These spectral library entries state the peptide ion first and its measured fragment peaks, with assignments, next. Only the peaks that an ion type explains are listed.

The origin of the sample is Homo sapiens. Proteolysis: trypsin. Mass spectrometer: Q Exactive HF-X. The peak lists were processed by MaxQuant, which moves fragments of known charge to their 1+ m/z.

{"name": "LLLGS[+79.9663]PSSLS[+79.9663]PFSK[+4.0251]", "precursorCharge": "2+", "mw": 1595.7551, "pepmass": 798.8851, "mz": [1159.533, 227.175, 935.516, 482.291, 1033.491, 1272.617, 551.760, 238.170, 664.397, 751.430, 551.317, 649.287, 1385.700, 338.110, 838.458, 1102.514, 1257.518, 466.303, 849.407, 1015.478, 340.259, 284.196, 1370.594, 385.237, 220.159, 464.281, 1017.500, 737.427, 332.161, 762.375, 397.284, 831.393, 563.355, 1239.507, 742.343], "intensity": [100, 98, 83, 56, 51, 49, 47, 16, 16, 16, 13, 12, 12, 12, 11, 11, 10, 10, 8, 7, 7, 5, 4, 4, 4, 3, 3, 2, 2, 2, 2, 2, 2, 2, 2], "ion": ["y(11)-H3PO4", "b(2)", "y(9)-H3PO4", "y(4)", "y(9)", "y(12)-H3PO4", "y(10)-H3PO4++", "y(2)", "y(6)-H3PO4", "y(7)-H3PO4", "y(5)-H3PO4", "y(5)", "y(13)-H3PO4", "int(LGS[+79.9663])", "y(8)-H3PO4", "y(10)-H3PO4", "y(11)", "b(5)-H3PO4", "y(7)", "y(9)-H2O", "b(3)", "int(LLG)", "y(12)", "y(3)", "y(2)-H2O", "y(4)-H2O", "b(10)-H3PO4", "b(8)-H3PO4", "int(PFS)", "y(6)", "b(4)", "y(7)-H2O", "b(6)-H3PO4", "y(11)-H2O", "y(13)++"]}
Reliability: 0.99

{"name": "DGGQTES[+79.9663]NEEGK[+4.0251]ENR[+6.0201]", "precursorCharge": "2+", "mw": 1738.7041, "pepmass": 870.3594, "mz": [1284.606, 1739.703, 1526.708, 1183.559, 1054.516, 613.367, 295.182, 424.226, 1469.686, 742.412, 985.497, 1152.494, 358.136, 1382.578, 459.184, 1347.561, 570.215, 230.077, 900.335, 1492.640, 442.156, 441.172, 556.343, 1461.606, 1029.380, 212.067, 784.332, 243.108, 340.126], "intensity": [100, 78, 66, 63, 40, 37, 28, 27, 24, 23, 18, 15, 15, 13, 12, 10, 10, 9, 8, 7, 7, 7, 6, 5, 5, 5, 5, 4, 4], "ion": ["y(11)-H3PO4", "parent", "y(14)-H3PO4", "y(10)-H3PO4", "y(9)-H3PO4", "y(5)", "y(2)", "y(3)", "y(13)-H3PO4", "y(6)", "y(8)", "y(9)", "b(4)", "y(11)", "b(5)", "b(13)-H3PO4", "b(6)-H2O", "b(3)", "b(9)-H3PO4", "y(12)-H2O", "b(5)-NH3", "b(5)-H2O", "y(4)", "b(14)-H3PO4", "b(10)-H3PO4", "b(3)-H2O", "y(13)++", "int(GGQ)", "b(4)-H2O"]}
Reliability: 0.99

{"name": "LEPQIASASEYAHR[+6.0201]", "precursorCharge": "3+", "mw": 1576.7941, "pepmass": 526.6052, "mz": [997.480, 1110.564, 226.119, 926.441, 552.299, 215.139, 768.373, 1335.675, 389.235, 839.409, 339.203, 243.134, 681.341, 1238.625, 410.240, 318.198, 663.332, 611.307, 497.271, 610.811, 1318.643, 568.307, 214.155, 908.434, 1092.543, 980.455, 1221.590, 242.150, 979.470, 217.081, 535.270, 750.360, 659.826, 751.349, 546.776, 301.172, 313.186, 225.125], "intensity": [100, 89, 84, 71, 65, 62, 55, 53, 31, 30, 28, 25, 22, 15, 14, 14, 12, 10, 9, 7, 7, 7, 6, 5, 4, 4, 3, 3, 3, 3, 2, 2, 2, 2, 2, 2, 2, 1], "ion": ["y(9)", "y(10)", "int(PQ)", "y(8)", "y(4)", "a(2)", "y(6)", "y(12)", "y(3)", "y(7)", "int(PQI)", "b(2)", "y(5)", "y(11)", "int(PQIA)", "y(2)", "y(5)-H2O", "y(11)-NH3++", "int(PQIAS)", "y(11)-H2O++", "y(12)-NH3", "int(PQIASA)", "int(QI-CO)", "y(8)-H2O", "y(10)-H2O", "y(9)-NH3", "y(11)-NH3", "int(QI)", "y(9)-H2O", "int(SE)", "y(4)-NH3", "y(6)-H2O", "y(12)-NH3++", "y(6)-NH3", "y(10)-H2O++", "y(2)-NH3", "int(QIA)", "b(2)-H2O"]}
Reliability: 0.99